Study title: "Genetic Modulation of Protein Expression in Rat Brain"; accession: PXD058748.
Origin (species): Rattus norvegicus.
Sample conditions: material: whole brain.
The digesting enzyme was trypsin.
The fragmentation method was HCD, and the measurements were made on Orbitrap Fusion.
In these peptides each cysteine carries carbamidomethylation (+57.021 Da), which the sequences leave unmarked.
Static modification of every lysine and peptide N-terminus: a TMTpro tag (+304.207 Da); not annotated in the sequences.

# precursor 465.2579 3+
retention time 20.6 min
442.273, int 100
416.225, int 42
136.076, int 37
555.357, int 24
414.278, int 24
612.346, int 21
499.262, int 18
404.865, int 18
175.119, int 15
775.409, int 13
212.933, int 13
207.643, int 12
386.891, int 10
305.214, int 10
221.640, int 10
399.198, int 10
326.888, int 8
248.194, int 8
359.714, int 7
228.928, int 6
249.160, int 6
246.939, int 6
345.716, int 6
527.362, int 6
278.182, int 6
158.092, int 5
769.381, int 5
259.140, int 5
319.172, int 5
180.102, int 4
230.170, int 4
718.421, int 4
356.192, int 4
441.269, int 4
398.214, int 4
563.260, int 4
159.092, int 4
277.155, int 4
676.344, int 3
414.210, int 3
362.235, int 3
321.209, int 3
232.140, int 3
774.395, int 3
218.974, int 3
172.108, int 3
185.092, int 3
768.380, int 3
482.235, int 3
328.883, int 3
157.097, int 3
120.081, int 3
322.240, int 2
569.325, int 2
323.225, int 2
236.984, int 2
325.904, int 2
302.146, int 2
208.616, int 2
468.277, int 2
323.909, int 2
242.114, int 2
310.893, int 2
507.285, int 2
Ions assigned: y1 175.119 | y2 232.140 | y3 319.172 | y4 416.225 | y4^2 208.616 | y5 563.260 | y6 676.344 | b1 442.273 | b1^2 221.640 | b2 555.357 | b2^2 278.182 | b3 718.421 | b3^2 359.714 | y1-NH3 158.092 | y3-NH3 302.146 | y4-H2O 398.214 | y4-NH3 399.198 | y5-CH4SO 499.262 | y6-CH4SO 612.346 | y7-CH4SO 775.409 | a1 414.278 | a2 527.362 | internal PS-CO 157.097 | internal PS 185.092 | internal PSG 242.114 | internal IY-CO 249.160 | internal IY 277.155 | immonium Y 136.076 | whole tag 305.214
Possible peptides: {"HIYLM[Oxidation]PSGR": "99%"}
Formula: C56[13C]7H101N15[15N]2O16S | Share of listed intensity explained: 70% | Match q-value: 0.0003 | Residues the ladder does not order: none